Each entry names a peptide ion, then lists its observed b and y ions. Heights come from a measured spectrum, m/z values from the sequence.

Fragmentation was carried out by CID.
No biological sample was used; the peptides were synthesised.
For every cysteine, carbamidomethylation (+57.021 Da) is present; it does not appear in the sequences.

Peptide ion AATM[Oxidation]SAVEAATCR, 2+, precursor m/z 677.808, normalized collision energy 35
335.150/18 [y2] 391.165/5 [b4] 436.197/73 [y3]
478.197/8 [b5] 507.234/58 [y4] 549.234/20 [b6]
556.247/15 [y10++] 578.271/60 [y5] 606.771/80 [y11++]
642.290/5 [y12++] 648.302/35 [b7] 707.314/100 [y6]
777.345/22 [b8] 806.383/83 [y7] 848.382/25 [b9]
877.420/25 [y8] 919.419/35 [b10] 964.452/32 [y9]
1020.467/8 [b11] 1111.487/5 [y10] 1180.497/2 [b12]

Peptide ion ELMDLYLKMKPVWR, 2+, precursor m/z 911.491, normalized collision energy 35
361.198/5 [y2] 460.267/3 [y3] 489.201/6 [b4]
503.768/2 [b8++] 529.321/6 [y8++] 557.319/60 [y4]
569.288/2 [b9++] 602.285/6 [b5] 610.852/8 [y9++]
633.335/3 [b10++] 667.394/22 [y10++] 681.862/5 [b11++]
685.414/48 [y5] 724.908/11 [y11++] 731.396/3 [b12++]
765.349/22 [b6] 790.428/8 [y12++] 816.455/100 [y6]
824.435/5 [b13++] 846.970/14 [y13++] 878.433/43 [b7]
944.550/59 [y7] 1006.528/3 [b8] 1057.634/46 [y8]
1137.568/24 [b9] 1220.697/30 [y9] 1265.663/24 [b10]
1333.781/5 [y10] 1362.716/2 [b11] 1448.808/3 [y11]
1461.784/2 [b12] 1579.849/3 [y12] 1647.864/8 [b13]

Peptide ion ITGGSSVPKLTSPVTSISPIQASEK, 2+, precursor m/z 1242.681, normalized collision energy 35
434.225/5 [y4] 602.314/10 [b7] 772.420/33 [y7]
829.454/10 [y16++] 859.452/33 [y8] 940.546/14 [b10]
942.028/48 [y18++] 972.536/5 [y9] 1026.073/5 [b21++]
1041.594/10 [b11] 1059.568/19 [y10] 1061.591/10 [b22++]
1107.105/5 [y22++] 1128.626/14 [b12] 1135.616/19 [y23++]
1160.616/33 [y11] 1169.629/10 [b24++] 1186.139/14 [y24++]
1225.679/19 [b13] 1324.747/5 [b14] 1356.737/48 [y13]
1425.795/10 [b15] 1443.769/33 [y14] 1544.817/33 [y15]
1625.911/19 [b17] 1657.901/19 [y16] 1712.943/19 [b18]
1883.048/100 [y18] 1923.080/14 [b20]

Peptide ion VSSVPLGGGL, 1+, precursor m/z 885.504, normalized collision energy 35
303.166/2 [y4] 416.250/1 [y5] 513.303/100 [y6]
583.345/3 [b6] 612.372/5 [y7] 640.366/2 [b7]
697.388/2 [b8] 699.404/3 [y8] 754.409/5 [b9]

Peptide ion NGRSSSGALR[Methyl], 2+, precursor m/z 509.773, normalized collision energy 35
172.072/17 [b2] 189.135/43 [y1] 251.622/4 [b5++]
259.158/1 [y5++] 295.138/2 [b6++] 302.219/10 [y2]
323.649/1 [b7++] 328.173/23 [b3] 346.190/5 [y7++]
359.167/6 [b8++] 373.256/7 [y3] 415.205/11 [b4]
415.709/33 [b9++] 424.241/10 [y8++] 430.277/18 [y4]
452.752/10 [y9++] 502.237/9 [b5] 517.309/18 [y5]
589.269/4 [b6] 604.341/33 [y6] 646.290/7 [b7]
691.373/92 [y7] 717.327/48 [b8] 830.411/100 [b9]
847.474/9 [y8]

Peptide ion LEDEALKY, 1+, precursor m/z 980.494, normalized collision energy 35
310.176/6 [y2] 358.161/7 [b3] 423.260/5 [y3]
487.203/67 [b4] 494.297/5 [y4] 558.241/100 [b5]
623.340/8 [y5] 671.325/14 [b6] 738.367/2 [y6]
799.420/12 [b7]

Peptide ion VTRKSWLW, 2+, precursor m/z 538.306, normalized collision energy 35
201.123/3 [b2] 205.097/30 [y1] 318.181/20 [y2]
357.224/20 [b3] 379.719/4 [b6++] 436.261/100 [b7++]
438.248/3 [y6++] 485.319/10 [b4] 488.772/6 [y7++]
504.261/2 [y3] 572.352/7 [b5] 719.388/4 [y5]
758.431/21 [b6] 871.515/45 [b7] 875.489/3 [y6]